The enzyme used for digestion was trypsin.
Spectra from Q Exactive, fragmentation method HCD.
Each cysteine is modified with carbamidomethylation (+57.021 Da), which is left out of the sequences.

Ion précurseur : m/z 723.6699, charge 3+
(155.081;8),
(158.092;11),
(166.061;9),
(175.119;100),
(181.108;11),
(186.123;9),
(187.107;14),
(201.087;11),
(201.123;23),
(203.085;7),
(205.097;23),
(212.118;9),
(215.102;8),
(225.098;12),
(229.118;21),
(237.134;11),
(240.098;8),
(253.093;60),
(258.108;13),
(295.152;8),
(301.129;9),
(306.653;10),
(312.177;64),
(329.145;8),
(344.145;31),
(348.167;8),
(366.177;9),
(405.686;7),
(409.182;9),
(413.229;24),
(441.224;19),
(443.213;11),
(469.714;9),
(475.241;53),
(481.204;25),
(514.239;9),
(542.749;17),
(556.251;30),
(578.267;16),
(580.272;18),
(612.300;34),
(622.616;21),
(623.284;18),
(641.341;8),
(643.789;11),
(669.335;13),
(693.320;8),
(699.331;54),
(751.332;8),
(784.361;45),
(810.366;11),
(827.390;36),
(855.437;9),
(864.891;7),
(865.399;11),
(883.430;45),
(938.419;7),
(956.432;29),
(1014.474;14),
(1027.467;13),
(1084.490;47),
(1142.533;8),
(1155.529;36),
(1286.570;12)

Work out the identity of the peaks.
175.119 -> y1, 312.177 -> y2, 475.241 -> y3, 612.300 -> y4, 306.653 -> y4^2, 699.331 -> y5, 827.390 -> y6, 956.432 -> y7, 1027.467 -> y8, 514.239 -> y8^2, 1084.490 -> y9, 542.749 -> y9^2, 1155.529 -> y10, 578.267 -> y10^2, 1286.570 -> y11, 643.789 -> y11^2, 693.320 -> y12^2, 864.891 -> y15^2, 622.616 -> y16^3, 205.097 -> b2, 441.224 -> b4, 556.251 -> b5, 669.335 -> b6, 784.361 -> b7, 883.430 -> b8, 1014.474 -> b9, 1142.533 -> b11, 158.092 -> y1-NH3, 295.152 -> y2-NH3, 810.366 -> y6-NH3, 405.686 -> y6-NH3^2, 938.419 -> y7-H2O, 469.714 -> y7-H2O^2, 413.229 -> a4, 641.341 -> a6, 855.437 -> a8, 187.107 -> int. DV-CO, 201.087 -> int. AE, 201.123 -> int. DI-CO, 203.085 -> int. MA, 215.102 -> int. DV, 225.098 -> int. SH, 229.118 -> int. DI, 237.134 -> int. VH, 240.098 -> int. EQ-H2O, 253.093 -> int. HD, 258.108 -> int. EQ, 301.129 -> int. HY, 329.145 -> int. AEQ, 344.145 -> int. DID, 366.177 -> int. HDI, 409.182 -> int. GVHD, 443.213 -> int. DIDV, 481.204 -> int. HDID, 865.399 -> y15^2 isotope

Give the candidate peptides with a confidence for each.
FGVHDIDVMAGAEQSHYHR (99%)